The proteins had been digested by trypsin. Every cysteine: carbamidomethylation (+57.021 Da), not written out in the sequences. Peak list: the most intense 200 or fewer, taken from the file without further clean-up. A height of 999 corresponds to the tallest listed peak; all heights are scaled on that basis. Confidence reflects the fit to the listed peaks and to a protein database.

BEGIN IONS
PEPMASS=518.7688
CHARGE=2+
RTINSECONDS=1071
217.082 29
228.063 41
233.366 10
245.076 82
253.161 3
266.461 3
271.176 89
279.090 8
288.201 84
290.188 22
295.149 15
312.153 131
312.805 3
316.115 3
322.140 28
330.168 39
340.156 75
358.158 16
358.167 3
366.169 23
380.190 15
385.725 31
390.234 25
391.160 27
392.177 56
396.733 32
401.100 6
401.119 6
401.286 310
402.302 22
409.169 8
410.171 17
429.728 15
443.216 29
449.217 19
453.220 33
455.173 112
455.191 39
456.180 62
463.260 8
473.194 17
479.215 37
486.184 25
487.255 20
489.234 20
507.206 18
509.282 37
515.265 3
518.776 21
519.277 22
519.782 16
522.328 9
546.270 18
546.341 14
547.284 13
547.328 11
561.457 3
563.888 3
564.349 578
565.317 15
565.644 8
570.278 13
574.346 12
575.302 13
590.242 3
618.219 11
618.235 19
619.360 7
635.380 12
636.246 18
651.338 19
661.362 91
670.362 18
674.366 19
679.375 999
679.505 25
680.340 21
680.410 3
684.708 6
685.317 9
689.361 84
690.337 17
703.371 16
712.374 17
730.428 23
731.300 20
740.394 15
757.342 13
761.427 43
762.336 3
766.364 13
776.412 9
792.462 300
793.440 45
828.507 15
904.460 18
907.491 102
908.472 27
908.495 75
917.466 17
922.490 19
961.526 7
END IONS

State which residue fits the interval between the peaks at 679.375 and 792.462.
The distance between the peaks is 113.087, which fits the residue mass of leucine or isoleucine (L/I), 113.084.

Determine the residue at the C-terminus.
Arginine (R).

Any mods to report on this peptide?
No, none to report.

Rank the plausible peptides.
#1 EDIDYLLR - near certain

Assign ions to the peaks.
| m/z | ion |
|---|---|
| 217.082 | a2 |
| 245.076 | b2 |
| 271.176 | y2-NH3 |
| 288.201 | y2 |
| 330.168 | a3 |
| 340.156 | b3-H2O |
| 358.158 | b3 |
| 390.234 | int YLL |
| 392.177 | int IDY |
| 396.733 | y6++ |
| 401.286 | y3 |
| 455.173 | b4-H2O |
| 456.180 | b4-H2O isotope |
| 473.194 | b4 |
| 507.206 | int DIDY |
| 546.341 | y4-H2O |
| 547.328 | y4-NH3 |
| 564.349 | y4 |
| 618.235 | b5-H2O |
| 636.246 | b5 |
| 661.362 | y5-H2O |
| 679.375 | y5 |
| 792.462 | y6 |
| 907.491 | y7 |
| 908.495 | y7 isotope |

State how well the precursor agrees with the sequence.
Taking 518.7691 as the calculated m/z, the error equals -0.6 ppm.

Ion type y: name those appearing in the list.
y2, y3, y4, y5, y6 and y7.

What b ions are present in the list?
b2, b3, b4 and b5.